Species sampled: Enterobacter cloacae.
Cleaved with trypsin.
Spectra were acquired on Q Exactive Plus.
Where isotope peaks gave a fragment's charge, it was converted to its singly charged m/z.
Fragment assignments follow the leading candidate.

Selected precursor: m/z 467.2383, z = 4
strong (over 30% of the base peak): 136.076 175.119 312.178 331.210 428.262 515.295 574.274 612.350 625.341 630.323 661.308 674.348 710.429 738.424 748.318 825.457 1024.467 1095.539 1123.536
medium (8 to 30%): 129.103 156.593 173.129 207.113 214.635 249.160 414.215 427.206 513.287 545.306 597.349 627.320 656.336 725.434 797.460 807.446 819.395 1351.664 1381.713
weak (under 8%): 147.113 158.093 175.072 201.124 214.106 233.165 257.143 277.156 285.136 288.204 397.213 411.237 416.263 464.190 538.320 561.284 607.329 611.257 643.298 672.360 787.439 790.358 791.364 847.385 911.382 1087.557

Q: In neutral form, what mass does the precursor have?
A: 1864.924 Da, i.e. (m/z − 1.00728) × 4.

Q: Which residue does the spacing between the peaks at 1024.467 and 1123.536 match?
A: The gap equals 99.069 and corresponds to valine (V), which has a residue mass of 99.068.

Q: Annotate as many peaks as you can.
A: y1 175.119, y3 331.210, y4 428.262, y4(2+) 214.635, y5 515.295, y6 630.323, b2 277.156, b3 414.215, b4 561.284, b9 1024.467, b10 1123.536, y1-NH3 158.093, y4-NH3 411.237, y8-NH3 825.457, a2 249.160, a10 1095.539, HF-CO internal 257.143, HF internal 285.136, PHGGD internal 464.190, imm(Y) 136.076

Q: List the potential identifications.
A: LYHFPHGGDVIDSPGVR
Estimated confidence: 99%

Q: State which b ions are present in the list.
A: b2, b3, b4, b9 and b10.

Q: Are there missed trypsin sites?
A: Zero.

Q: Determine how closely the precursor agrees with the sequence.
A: Theoretical m/z = 467.2378, thus error = +1.1 ppm.